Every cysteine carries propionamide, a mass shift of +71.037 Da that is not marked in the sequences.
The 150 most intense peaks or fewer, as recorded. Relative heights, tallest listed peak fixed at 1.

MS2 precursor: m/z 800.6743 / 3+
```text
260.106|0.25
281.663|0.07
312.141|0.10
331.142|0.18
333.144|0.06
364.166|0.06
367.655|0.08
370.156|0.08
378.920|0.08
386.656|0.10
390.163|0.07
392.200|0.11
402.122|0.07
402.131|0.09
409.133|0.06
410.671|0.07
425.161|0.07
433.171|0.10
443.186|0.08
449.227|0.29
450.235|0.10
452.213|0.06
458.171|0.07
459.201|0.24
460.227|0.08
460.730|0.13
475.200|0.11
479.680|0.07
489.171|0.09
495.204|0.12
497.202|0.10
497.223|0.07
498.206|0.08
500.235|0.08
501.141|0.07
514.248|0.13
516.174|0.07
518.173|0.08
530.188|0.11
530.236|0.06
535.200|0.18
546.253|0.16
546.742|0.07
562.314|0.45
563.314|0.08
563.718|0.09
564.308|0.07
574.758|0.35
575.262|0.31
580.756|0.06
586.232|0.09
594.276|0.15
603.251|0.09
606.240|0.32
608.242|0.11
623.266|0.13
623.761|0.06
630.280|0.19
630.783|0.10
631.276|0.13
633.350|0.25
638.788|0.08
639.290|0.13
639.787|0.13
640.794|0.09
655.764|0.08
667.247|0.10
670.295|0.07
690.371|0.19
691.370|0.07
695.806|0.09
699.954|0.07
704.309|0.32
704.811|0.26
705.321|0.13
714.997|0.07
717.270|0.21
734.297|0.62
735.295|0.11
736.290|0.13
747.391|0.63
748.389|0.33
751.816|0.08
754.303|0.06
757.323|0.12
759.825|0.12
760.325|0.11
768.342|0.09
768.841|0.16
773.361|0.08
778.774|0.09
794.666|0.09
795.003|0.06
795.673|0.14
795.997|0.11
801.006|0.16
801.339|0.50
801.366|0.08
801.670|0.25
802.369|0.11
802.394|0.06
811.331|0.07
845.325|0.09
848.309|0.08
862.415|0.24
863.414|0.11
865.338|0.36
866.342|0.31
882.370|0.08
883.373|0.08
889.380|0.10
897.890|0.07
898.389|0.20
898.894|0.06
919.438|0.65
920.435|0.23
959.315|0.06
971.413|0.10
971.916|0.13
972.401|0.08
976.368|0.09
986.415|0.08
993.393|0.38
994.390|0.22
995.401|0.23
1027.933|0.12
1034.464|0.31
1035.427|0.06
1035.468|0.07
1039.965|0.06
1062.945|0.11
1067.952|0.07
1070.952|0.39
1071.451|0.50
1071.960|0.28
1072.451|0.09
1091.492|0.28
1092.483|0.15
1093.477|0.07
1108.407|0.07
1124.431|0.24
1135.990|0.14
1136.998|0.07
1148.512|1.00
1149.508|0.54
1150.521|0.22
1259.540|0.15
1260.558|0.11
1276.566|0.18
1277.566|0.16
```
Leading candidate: MQAQM[Oxidation]QMQMQGGDGDGGALGHHV, probability 99%
Chemical formula: C94H150N32O34S4
Share of listed intensity explained: 68%
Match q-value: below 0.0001
Neutral mass: 2399.001 Da
Order taken from the database: M1-Q2, H21-V23
Interpreted peaks: b_2 at 260.11; y_5 2+ at 281.66; b_3 at 331.14; y_3 at 392.20; y_4 at 449.23; b_4 at 459.20; y_10 2+ at 460.23; int(QAQM[Oxidation]) at 475.20; int(QM[Oxidation]QM) at 535.20; y_12 2+ at 546.25; y_5 at 562.31; y_5 isotope at 563.31; y_13 2+ at 574.76; y_13 2+ isotope at 575.26; b_5 at 606.24; y_14-NH3 2+ at 630.28; y_14-NH3 2+ isotope at 630.78; y_6 at 633.35; y_14 2+ at 638.79; y_14 2+ isotope at 639.29; y_14 2+ 2nd isotope at 639.79; b_6-CH4SO at 670.30; y_7 at 690.37; y_7 isotope at 691.37; y_15-NH3 2+ at 695.81; y_15 2+ at 704.31; y_15 2+ isotope at 704.81; b_6-NH3 at 717.27; b_6 at 734.30; b_6 isotope at 735.30; y_8 at 747.39; y_8 isotope at 748.39; y_16-NH3 2+ at 759.83; y_16-NH3 2+ isotope at 760.33; y_16 2+ at 768.34; y_16 2+ isotope at 768.84; precursor-H2O 3+ at 794.67; precursor-H2O 3+ isotope at 795.00; b_7-CH4SO at 801.34; b_7-NH3 at 848.31; y_9 at 862.42; y_9 isotope at 863.41; b_7 at 865.34; b_7 isotope at 866.34; y_18-NH3 2+ at 889.38; y_18 2+ at 897.89; y_10 at 919.44; y_10 isotope at 920.44; y_19 2+ at 971.41; y_19 2+ isotope at 971.92; b_8-NH3 at 976.37; b_8 at 993.39; b_8 isotope at 994.39; b_8 2nd isotope at 995.40; y_11 at 1034.46; y_20 2+ at 1035.43; y_11 isotope at 1035.47; y_21 2+ at 1070.95; y_21 2+ isotope at 1071.45; y_21 2+ 2nd isotope at 1071.96; y_12 at 1091.49; b_9 at 1124.43; y_13 at 1148.51; y_13 isotope at 1149.51; y_13 2nd isotope at 1150.52; y_14-NH3 at 1259.54; y_14 at 1276.57; y_14 isotope at 1277.57

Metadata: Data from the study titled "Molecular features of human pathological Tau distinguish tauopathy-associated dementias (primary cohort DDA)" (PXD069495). The sample material stems from Homo sapiens. Conditions of this sample: material: cerebral cortex; clinical group: Alzheimer disease; extract: sarkosyl-insoluble fraction. The digesting enzyme was trypsin. Spectrometer: timsTOF Pro.